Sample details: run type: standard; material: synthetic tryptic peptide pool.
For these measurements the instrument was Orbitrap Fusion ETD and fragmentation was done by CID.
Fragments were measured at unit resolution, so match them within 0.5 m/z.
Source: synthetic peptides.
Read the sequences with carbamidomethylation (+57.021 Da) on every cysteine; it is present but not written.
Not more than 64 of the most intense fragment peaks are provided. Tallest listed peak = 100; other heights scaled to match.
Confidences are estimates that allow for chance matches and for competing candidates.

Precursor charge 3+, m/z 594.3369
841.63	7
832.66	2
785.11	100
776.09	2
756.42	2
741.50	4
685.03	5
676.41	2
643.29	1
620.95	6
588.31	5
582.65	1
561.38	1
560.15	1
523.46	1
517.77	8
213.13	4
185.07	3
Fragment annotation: [(643.29, "y5"), (756.42, "y6"), (620.95, "y11²⁺"), (685.03, "y12²⁺"), (741.50, "y13²⁺"), (785.11, "y14²⁺"), (841.63, "y15²⁺"), (213.13, "b2"), (776.09, "y14-H2O²⁺"), (185.07, "a2"), (588.31, "p-H2O³⁺")]
Peptide call: VLSLQGLSNILFHPDK (90%)
Modifications: none | Theoretical neutral mass: 1779.9883 Da | Precursor error: +0.3 ppm | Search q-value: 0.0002 | Order not shown by the fragments: G6-I10, F12-K16